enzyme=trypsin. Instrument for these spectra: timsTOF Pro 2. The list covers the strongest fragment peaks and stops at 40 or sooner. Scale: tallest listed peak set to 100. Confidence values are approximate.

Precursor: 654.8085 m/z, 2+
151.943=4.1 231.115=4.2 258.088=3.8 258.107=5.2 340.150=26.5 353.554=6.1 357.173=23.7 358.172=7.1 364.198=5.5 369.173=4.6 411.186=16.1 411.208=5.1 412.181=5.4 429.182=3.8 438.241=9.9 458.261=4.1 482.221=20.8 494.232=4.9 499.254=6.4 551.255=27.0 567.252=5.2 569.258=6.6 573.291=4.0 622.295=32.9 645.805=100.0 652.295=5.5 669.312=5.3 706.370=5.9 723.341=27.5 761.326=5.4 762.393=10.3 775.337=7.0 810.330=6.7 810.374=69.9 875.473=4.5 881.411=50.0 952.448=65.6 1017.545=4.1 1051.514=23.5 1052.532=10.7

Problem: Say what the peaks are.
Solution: 258.107 -> b2 | 340.150 -> b3-NH3 | 357.173 -> b3 | 411.186 -> b4-NH3 | 482.221 -> b5-NH3 | 494.232 -> y4 | 499.254 -> b5 | 551.255 -> y5 | 569.258 -> b6-NH3 | 622.295 -> y6 | 645.805 -> parent-H2O++ | 669.312 -> b7-H2O | 723.341 -> y7 | 810.374 -> y8 | 881.411 -> y9 | 952.448 -> y10 | 1051.514 -> y11

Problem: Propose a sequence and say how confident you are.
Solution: {"QEVAASTAGMSTR": 0.99}